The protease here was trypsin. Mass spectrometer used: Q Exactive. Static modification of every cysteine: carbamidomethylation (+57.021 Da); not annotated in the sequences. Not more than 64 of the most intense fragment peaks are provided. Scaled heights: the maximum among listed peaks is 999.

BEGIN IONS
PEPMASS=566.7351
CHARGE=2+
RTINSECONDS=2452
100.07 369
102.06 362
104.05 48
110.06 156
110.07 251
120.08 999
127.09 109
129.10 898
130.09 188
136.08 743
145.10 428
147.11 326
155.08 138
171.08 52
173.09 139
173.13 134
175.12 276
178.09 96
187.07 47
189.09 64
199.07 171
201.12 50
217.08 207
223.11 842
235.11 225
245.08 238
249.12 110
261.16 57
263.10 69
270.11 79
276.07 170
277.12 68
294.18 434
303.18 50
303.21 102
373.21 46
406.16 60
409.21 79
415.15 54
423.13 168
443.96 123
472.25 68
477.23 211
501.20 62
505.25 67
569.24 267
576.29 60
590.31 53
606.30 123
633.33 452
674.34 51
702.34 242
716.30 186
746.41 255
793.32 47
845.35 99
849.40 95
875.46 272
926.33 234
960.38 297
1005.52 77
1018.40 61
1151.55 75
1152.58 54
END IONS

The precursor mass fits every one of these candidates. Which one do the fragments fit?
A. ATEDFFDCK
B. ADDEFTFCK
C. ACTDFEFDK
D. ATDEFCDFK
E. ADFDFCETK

Selected: D, ATDEFCDFK.

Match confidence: very high, 99%
Peak identities:
imm. E	102.06
imm. F	120.08
y1-H2O	129.10
y1-NH3	130.09
a2	145.10
y1	147.11
b2-H2O	155.08
b2	173.09
b3-H2O	270.11
y2	294.18
y3	409.21
int(FCD)	423.13
y4	569.24
y5	716.30
y6	845.35
y7	960.38